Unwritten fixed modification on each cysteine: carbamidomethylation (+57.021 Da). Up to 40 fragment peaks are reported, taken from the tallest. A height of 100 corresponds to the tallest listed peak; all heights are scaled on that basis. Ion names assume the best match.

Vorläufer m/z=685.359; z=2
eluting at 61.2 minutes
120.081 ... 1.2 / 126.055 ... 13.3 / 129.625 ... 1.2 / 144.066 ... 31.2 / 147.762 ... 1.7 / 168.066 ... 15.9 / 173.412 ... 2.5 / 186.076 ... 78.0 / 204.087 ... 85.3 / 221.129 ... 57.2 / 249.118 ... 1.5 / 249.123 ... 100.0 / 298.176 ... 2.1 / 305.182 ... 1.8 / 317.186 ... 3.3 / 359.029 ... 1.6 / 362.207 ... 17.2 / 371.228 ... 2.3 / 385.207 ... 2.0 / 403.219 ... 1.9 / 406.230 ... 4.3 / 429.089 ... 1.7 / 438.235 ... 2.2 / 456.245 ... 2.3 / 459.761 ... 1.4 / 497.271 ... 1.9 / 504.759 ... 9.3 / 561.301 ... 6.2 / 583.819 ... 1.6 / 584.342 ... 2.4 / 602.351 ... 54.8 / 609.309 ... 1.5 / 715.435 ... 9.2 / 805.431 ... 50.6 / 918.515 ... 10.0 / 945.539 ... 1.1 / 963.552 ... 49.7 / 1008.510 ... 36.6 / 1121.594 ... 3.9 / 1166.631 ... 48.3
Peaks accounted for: none
Putative peptide: unknown

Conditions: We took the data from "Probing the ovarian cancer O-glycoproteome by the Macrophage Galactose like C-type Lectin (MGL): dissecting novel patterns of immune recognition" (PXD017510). The material is from Homo sapiens. Experimental condition: strain: OVCAR-3; material: secretome (conditioned culture medium); genotype: COSMC knockout (SimpleCell); medium: RPMI 1640 with 10% fetal calf serum; health: ovarian cancer; extract: VVA lectin weak affinity chromatography Tn-glycopeptide enrichment. enzyme=trypsin. MS/MS on Orbitrap Fusion, fragmentation by HCD.